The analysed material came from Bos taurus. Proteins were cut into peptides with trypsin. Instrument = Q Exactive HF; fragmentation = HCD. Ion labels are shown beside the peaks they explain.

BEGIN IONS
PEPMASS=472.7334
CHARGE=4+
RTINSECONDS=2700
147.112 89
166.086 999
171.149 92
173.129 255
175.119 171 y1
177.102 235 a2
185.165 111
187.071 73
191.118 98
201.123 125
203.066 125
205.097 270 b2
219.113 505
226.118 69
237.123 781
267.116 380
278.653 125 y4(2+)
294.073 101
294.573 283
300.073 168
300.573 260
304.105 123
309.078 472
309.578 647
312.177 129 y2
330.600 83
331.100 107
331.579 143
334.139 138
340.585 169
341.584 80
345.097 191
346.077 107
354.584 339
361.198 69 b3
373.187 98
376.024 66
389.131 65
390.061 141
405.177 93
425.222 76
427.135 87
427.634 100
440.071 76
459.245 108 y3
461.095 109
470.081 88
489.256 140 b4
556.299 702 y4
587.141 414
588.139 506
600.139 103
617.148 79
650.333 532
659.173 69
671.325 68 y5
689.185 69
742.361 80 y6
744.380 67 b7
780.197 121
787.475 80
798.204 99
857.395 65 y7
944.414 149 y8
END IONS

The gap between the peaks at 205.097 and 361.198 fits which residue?
A gap of 156.101 fits arginine (R), residue mass 156.101.

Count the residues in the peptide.
Peptide length = 17 residues.

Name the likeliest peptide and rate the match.
1. GFRQPSASLSDADPFHR - 99%

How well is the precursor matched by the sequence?
m/z (calc) = 472.7329; error = +1.1 ppm.

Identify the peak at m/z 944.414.
The peak at m/z 944.414 comes from y8, that is, the last 8 residues (SDADPFHR), charge 1+.

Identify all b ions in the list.
b2, b3, b4 and b7.